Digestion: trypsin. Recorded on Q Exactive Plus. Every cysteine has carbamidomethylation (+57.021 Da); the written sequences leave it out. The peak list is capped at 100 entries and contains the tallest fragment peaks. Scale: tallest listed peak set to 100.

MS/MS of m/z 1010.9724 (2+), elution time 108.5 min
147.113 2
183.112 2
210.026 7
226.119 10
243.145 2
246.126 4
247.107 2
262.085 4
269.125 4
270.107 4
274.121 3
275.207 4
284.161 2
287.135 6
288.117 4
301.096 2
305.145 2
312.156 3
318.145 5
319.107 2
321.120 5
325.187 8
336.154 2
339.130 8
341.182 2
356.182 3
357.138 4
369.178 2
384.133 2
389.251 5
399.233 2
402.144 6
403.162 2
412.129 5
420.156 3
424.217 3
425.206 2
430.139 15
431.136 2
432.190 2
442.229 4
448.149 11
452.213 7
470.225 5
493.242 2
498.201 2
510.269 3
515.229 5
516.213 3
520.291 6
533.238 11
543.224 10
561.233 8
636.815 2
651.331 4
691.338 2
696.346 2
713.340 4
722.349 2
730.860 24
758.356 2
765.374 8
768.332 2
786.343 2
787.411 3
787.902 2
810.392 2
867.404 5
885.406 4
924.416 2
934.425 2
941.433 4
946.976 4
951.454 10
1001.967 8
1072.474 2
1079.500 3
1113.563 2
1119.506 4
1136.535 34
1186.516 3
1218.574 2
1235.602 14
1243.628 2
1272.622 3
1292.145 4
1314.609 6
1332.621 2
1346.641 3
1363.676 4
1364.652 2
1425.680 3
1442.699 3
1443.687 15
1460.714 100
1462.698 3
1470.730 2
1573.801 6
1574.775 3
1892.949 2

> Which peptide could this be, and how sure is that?
EGTCLPQVGQWNMMNKK - 99%

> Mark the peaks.
147.113 is y1; 226.119 is int(PQ); 243.145 is int(NK); 246.126 is int(CL-CO); 262.085 is int(TC); 270.107 is b3-H2O; 274.121 is int(CL); 275.207 is y2; 288.117 is b3; 301.096 is int(GTC-H2O); 319.107 is int(GTC); 325.187 is int(PQV); 389.251 is y3; 420.156 is a4; 430.139 is b4-H2O; 432.190 is int(GTCL); 448.149 is b4; 510.269 is int(PQVGQ); 520.291 is y4; 533.238 is a5; 543.224 is b5-H2O; 561.233 is b5; 651.331 is y5; 696.346 is int(PQVGQW); 722.349 is y12-NH3^2+; 730.860 is y12^2+; 765.374 is y6; 768.332 is b7-H2O; 786.343 is b7; 885.406 is b8; 924.416 is b9-H2O; 934.425 is y7-NH3; 951.454 is y7; 1001.967 is parent-H2O^2+; 1119.506 is y9-NH3; 1136.535 is y9; 1218.574 is y10-NH3; 1235.602 is y10; 1346.641 is y11-NH3; 1443.687 is y12-NH3; 1460.714 is y12; 1573.801 is y13

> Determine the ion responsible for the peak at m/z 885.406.
The ion b8 accounts for m/z 885.406: the first 8 residues (EGTCLPQV), charge 1+.

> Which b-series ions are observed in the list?
b3, b4, b5, b7 and b8.